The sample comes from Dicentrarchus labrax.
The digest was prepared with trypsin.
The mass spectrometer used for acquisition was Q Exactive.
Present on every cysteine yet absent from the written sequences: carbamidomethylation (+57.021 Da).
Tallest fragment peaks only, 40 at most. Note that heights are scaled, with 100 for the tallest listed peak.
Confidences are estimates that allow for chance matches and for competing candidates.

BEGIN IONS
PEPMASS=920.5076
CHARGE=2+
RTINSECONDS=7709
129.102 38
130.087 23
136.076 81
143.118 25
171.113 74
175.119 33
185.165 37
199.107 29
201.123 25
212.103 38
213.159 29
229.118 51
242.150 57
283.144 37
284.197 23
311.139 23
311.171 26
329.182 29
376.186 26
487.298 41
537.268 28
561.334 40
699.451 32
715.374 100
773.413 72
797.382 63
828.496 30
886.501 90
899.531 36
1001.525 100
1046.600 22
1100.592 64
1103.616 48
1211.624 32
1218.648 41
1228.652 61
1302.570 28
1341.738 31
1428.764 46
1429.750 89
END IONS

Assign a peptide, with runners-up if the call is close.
{"AVLQSLQVDLPDLSVSR": 0.90}

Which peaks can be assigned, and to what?
175.119 -> y1 +R | 561.334 -> y5 | 773.413 -> y7 +PD | 886.501 -> y8 +L | 1001.525 -> y9 +D | 1100.592 -> y10 +V | 1228.652 -> y11 +Q | 1341.738 -> y12 +L | 1428.764 -> y13 +S | 171.113 -> b2 +AV | 284.197 -> b3 +L | 1211.624 -> y11-17 | 143.118 -> a2 | 311.171 -> internal LQS-18 | 329.182 -> internal LQS
Likely interfering peptide: IDFYFDENPYFENK, charge 2, m/z 920.90; its peaks: 229.118 -> b2 | 376.186 -> b3 | 537.268 -> y4 | 797.382 -> y6 | 1302.570 -> y10